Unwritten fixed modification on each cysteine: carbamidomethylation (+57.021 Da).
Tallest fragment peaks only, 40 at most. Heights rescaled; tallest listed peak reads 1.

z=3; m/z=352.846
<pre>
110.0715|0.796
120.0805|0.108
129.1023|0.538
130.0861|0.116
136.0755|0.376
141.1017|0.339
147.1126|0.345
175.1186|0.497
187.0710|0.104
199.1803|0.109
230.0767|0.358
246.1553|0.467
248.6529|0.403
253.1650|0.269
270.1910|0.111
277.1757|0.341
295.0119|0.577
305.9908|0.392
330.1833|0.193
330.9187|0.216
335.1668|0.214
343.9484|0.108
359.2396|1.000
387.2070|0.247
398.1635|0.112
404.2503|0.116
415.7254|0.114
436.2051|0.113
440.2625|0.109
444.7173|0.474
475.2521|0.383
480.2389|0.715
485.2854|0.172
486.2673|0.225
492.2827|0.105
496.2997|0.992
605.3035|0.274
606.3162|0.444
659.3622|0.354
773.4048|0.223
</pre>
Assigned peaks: y1+ +R (175.1186), y2+ +A (246.1553), y3+ +L (359.2396), y4+ +H (496.2997), y4++ (248.6529), y5+ +Y (659.3622), y5++ (330.1833), y6+ +N (773.4048), y6++ (387.2070), y7++ +D (444.7173), y8++ +A (480.2389), b4+ (398.1635), y7-NH3++ (436.2051), a2+ (141.1017), internal AD (187.0710), internal DN (230.0767), H immonium (110.0715), Y immonium (136.0755)
Peptide: PADNYHLAR
Confidence: 0.99
Modifications: none; Molecular formula: C46H69N15O14; Calculated mass: 1055.5148 Da; Explained intensity: 59%; Bond coverage: 8 of 8; Measured neutral mass: 1055.516 Da; Residues whose order the peaks leave open: none

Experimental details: The biological material was derived from Homo sapiens. How were the ions fragmented? By HCD.